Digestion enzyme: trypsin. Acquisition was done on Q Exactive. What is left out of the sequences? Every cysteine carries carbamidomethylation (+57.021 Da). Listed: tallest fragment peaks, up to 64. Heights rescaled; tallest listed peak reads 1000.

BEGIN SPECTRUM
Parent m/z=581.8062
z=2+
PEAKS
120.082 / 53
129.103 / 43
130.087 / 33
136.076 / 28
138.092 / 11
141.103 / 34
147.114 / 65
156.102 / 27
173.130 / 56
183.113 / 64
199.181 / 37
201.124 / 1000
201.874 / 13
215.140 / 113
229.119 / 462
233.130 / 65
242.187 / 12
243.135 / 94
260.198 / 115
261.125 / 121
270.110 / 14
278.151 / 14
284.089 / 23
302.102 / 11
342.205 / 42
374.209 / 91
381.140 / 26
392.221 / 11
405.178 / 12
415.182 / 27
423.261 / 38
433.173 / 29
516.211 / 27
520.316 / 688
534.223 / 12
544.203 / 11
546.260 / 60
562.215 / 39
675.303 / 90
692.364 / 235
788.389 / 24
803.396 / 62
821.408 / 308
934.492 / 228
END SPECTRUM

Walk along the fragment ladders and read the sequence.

A precursor at m/z 581.8062 with charge 2+ means a neutral mass of 1161.598 Da.

Series: y; read from: C-terminus; start: water plus a proton (19.018):
y1 147.114: +128.096 = K
y2 260.198: +113.084 = L/I
y3 423.261: +163.063 = Y
y4 520.316: +97.055 = P
y6 692.364: +172.048 = possibly D + G
y7 821.408: +129.044 = E
y8 934.492: +113.084 = L/I
The last y ion falls 228.11 short of MH+, which corresponds to possibly D + L/I, or E + V, or M + P

In the b series, reading runs from the N-terminus and begins at a proton (1.007):
b2 229.119: +228.112 = possibly D + L/I, or E + V, or M + P
b3 342.205: +113.086 = L/I

Result: [gap 228.112]LE[gap 172.048]PYLK, incomplete where a mass is shown. Each L may be isoleucine.

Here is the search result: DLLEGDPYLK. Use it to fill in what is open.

- DL: calculated 228.111, observed 228.112
- GD: calculated 172.048, observed 172.048
The peptide's calculated mass is 1161.592 Da.

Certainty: secure, 99%
Interpreted peaks: y1-H2O 129.103 | y1-NH3 130.087 | immonium Y 136.076 | y1 147.114 | a2 201.124 | int LE-CO 215.140 | b2 229.119 | int PY-CO 233.130 | y2-H2O 242.187 | int LE 243.135 | y2 260.198 | int PY 261.125 | int GDP 270.110 | int EGD-H2O 284.089 | int EGD 302.102 | b3 342.205 | int PYL 374.209 | int LEGD 415.182 | y3 423.261 | int GDPY 433.173 | y4 520.316 | y6 692.364 | y7-H2O 803.396 | y7 821.408 | y8 934.492